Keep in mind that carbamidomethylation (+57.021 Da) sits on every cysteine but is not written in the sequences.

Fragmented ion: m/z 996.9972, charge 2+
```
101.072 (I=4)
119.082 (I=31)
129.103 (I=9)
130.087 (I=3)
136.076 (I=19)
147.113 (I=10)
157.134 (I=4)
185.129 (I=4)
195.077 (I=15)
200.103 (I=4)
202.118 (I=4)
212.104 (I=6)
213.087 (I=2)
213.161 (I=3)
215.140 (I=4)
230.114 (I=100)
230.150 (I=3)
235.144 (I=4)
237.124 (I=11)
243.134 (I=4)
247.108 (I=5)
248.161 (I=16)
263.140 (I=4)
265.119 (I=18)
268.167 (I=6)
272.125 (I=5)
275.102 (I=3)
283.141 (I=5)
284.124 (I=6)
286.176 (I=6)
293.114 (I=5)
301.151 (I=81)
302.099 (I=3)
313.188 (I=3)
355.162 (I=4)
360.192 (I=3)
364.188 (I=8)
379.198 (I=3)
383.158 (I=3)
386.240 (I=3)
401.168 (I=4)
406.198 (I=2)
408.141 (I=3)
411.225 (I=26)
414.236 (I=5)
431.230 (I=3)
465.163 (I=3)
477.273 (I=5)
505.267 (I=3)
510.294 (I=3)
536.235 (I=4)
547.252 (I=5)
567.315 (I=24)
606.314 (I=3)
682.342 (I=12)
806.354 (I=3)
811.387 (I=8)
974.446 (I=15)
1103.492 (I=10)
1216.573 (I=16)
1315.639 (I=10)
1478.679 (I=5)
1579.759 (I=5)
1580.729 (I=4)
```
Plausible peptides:
  TQAITYVLEYEDGVYTK (99%)
Modified residues: none
Theoretical neutral mass: 1991.9728 Da
Error: +3.5 ppm
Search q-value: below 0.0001
Protein match: Uncharacterized protein (TPHV1_310012, A0A0B7GV42)
Location: 142-158
Observed mass: 1991.980 Da
Explained peaks: y1 at 147.113; y2 at 248.161; y3 at 411.225; y4 at 510.294; y5 at 567.315; y6 at 682.342; y7 at 811.387; y8 at 974.446; y9 at 1103.492; y10 at 1216.573; y11 at 1315.639; y13 at 1579.759; b2 at 230.114; b3 at 301.151; b4 at 414.236; y1-H2O at 129.103; y1-NH3 at 130.087; y2-H2O at 230.150; b2-H2O at 212.104; b2-NH3 at 213.087; b3-H2O at 283.141; b3-NH3 at 284.124; a2 at 202.118; a4 at 386.240; internal-AI-CO at 157.134; internal-AI at 185.129; internal-QA at 200.103; internal-VL at 213.161; internal-IT at 215.140; internal-YV-CO at 235.144; internal-TY-CO at 237.124; internal-LE at 243.134; internal-TY-H2O at 247.108; internal-YV at 263.140; internal-TY at 265.119; internal-AIT-H2O at 268.167; internal-DGV at 272.125; internal-EY-H2O at 275.102; internal-AIT at 286.176; internal-EY at 293.114; internal-EDG at 302.099; internal-QAI at 313.188; internal-TYV at 364.188; internal-EDGV at 401.168; internal-LEY at 406.198; internal-YED at 408.141; internal-YEDG at 465.163; internal-ITYV at 477.273; internal-YVLE at 505.267; Q immonium at 101.072; Y immonium at 136.076

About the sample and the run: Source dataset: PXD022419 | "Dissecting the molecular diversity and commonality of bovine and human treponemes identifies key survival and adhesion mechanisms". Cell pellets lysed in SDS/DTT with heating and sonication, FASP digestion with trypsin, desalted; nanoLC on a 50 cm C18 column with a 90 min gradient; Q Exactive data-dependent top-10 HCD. Conditions of this sample: material: cell pellet. Enzyme used for proteolysis: trypsin. Data were collected on Q Exactive.